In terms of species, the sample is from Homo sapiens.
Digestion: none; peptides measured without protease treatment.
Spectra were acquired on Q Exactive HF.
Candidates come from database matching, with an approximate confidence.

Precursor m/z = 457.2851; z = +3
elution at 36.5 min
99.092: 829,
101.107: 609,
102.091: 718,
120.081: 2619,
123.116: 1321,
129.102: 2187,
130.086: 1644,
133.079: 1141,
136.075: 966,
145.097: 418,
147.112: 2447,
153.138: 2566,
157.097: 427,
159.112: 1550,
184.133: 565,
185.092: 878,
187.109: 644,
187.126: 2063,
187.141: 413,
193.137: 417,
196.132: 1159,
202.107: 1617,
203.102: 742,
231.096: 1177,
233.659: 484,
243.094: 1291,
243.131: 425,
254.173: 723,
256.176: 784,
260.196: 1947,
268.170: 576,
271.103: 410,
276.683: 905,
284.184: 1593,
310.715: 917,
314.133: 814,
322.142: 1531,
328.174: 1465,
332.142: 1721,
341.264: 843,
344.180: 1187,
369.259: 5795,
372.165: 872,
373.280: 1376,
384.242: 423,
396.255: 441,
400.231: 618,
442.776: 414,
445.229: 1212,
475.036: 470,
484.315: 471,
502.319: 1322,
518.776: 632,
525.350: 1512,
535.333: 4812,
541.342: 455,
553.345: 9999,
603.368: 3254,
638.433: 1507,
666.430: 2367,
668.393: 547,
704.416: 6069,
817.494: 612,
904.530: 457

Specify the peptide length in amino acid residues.
Residue count: 12.

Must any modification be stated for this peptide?
No, nothing to report.

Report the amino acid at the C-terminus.
It is lysine (K).

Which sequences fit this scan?
RVLPSITTEILK
Certainty: 99%
Other contenders: none found

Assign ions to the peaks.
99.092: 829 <none>,
101.107: 609 <immonium K>,
102.091: 718 <none>,
120.081: 2619 <b2-NH3^2>,
123.116: 1321 <none>,
129.102: 2187 <y1-H2O>,
130.086: 1644 <y1-NH3>,
133.079: 1141 <none>,
136.075: 966 <none>,
145.097: 418 <none>,
147.112: 2447 <y1>,
153.138: 2566 <none>,
157.097: 427 <internal PS-CO>,
159.112: 1550 <none>,
184.133: 565 <none>,
185.092: 878 <internal PS>,
187.109: 644 <none>,
187.126: 2063 <none>,
187.141: 413 <y3^2>,
193.137: 417 <none>,
196.132: 1159 <none>,
202.107: 1617 <none>,
203.102: 742 <internal TT>,
231.096: 1177 <internal TE>,
233.659: 484 <b4^2>,
243.094: 1291 <none>,
243.131: 425 <internal EI>,
254.173: 723 <none>,
256.176: 784 <b2>,
260.196: 1947 <y2>,
268.170: 576 <b5-H2O^2>,
271.103: 410 <none>,
276.683: 905 <none>,
284.184: 1593 <none>,
310.715: 917 <none>,
314.133: 814 <internal TTE-H2O>,
322.142: 1531 <none>,
328.174: 1465 <none>,
332.142: 1721 <internal TTE>,
341.264: 843 <a3>,
344.180: 1187 <internal TEI>,
369.259: 5795 <b3>,
372.165: 872 <none>,
373.280: 1376 <y3>,
384.242: 423 <b7^2>,
396.255: 441 <none>,
400.231: 618 <none>,
442.776: 414 <none>,
445.229: 1212 <internal ITTE>,
475.036: 470 <none>,
484.315: 471 <y4-H2O>,
502.319: 1322 <y4>,
518.776: 632 <none>,
525.350: 1512 <a5>,
535.333: 4812 <b5-H2O>,
541.342: 455 <none>,
553.345: 9999 <b5>,
603.368: 3254 <y5>,
638.433: 1507 <a6>,
666.430: 2367 <b6>,
668.393: 547 <none>,
704.416: 6069 <y6>,
817.494: 612 <y7>,
904.530: 457 <y8>

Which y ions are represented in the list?
y1, y2, y3, y4, y5, y6, y7 and y8.

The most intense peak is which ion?
The ion at m/z 553.345 is b5, corresponding to the first 5 residues (RVLPS), charge 1+.

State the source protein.
Prohibitin 1 (PHB1, P35232), residues 117 to 128.